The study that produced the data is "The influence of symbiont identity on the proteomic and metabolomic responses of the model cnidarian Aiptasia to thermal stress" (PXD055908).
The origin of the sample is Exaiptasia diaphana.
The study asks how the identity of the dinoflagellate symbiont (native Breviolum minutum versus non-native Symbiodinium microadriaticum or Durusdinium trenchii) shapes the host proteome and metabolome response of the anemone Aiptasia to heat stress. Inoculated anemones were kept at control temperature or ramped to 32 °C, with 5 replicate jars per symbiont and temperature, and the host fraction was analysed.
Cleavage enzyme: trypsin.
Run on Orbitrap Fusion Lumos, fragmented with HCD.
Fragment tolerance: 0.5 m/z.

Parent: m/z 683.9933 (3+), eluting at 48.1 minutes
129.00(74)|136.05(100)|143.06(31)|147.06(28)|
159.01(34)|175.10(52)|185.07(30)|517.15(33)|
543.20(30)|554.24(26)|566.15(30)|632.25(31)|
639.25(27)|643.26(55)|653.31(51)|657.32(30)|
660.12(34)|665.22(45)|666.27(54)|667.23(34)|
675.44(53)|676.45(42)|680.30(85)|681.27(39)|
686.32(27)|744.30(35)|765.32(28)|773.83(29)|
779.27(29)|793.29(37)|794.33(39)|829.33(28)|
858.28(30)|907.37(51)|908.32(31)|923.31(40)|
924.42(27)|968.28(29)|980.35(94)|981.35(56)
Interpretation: LH[Carbamidomethyl]EEVQNYGGSVYLNDR - outside chance; else [Carbamidomethyl]-LHEEVQNYGGSVYLNDR - outside chance; else LHE[Carbamidomethyl]EVQNYGGSVYLNDR - outside chance; else LHEE[Carbamidomethyl]VQNYGGSVYLNDR - outside chance
The peaks do not settle the modification site.
Measured neutral mass: 2048.958 Da
Annotation (first sequence):
imm Y	136.05
y1	175.10
y4	517.15
b4	566.15
b5	665.22
y5	680.30
y5 iso1	681.27
a6	765.32
y6	779.27
b6	793.29
b7	907.37
b7 iso1	908.32
y8	923.31
y8 iso1	924.42
y9	980.35
y9 iso1	981.35